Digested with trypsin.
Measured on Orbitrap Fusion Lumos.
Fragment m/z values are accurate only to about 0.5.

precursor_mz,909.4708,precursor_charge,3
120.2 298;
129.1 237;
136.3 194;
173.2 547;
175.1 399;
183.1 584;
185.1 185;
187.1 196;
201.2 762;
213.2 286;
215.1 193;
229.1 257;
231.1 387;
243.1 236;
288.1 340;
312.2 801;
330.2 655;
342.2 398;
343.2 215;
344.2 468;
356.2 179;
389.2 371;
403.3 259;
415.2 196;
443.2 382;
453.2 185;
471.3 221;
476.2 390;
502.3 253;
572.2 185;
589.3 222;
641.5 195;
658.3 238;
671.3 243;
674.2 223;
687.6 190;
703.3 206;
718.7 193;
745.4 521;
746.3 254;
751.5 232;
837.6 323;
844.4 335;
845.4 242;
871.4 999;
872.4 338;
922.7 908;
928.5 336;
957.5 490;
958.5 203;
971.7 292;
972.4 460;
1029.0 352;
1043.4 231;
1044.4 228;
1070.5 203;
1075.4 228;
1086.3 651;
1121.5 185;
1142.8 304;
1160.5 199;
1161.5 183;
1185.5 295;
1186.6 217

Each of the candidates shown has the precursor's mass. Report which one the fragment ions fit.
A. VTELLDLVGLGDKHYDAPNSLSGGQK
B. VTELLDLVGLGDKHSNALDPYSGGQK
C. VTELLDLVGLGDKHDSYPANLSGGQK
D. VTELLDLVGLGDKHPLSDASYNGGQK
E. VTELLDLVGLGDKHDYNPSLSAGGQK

C - VTELLDLVGLGDKHDSYPANLSGGQK. b and y ions with a match: 17 for A, 16 for B, 20 for C, 14 for D and 17 for E.

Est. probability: 99%
Fragment ions: 173.2: a2+, 183.1: b2-H2O+, 201.2: b2+, 330.2: b3+, 389.2: y4+, 443.2: b4+, 476.2: y5+, 572.2: y6-NH3+, 589.3: y6+, 671.3: b6+, 687.6: y13++, 703.3: y7+, 751.5: y14++, 837.6: y16++, 871.4: y9+, 872.4: y9+ 13C, 922.7: y18++, 928.5: b17++, 972.4: y19++, 1029.0: y20++, 1086.3: y21++, 1121.5: y11+, 1142.8: y22++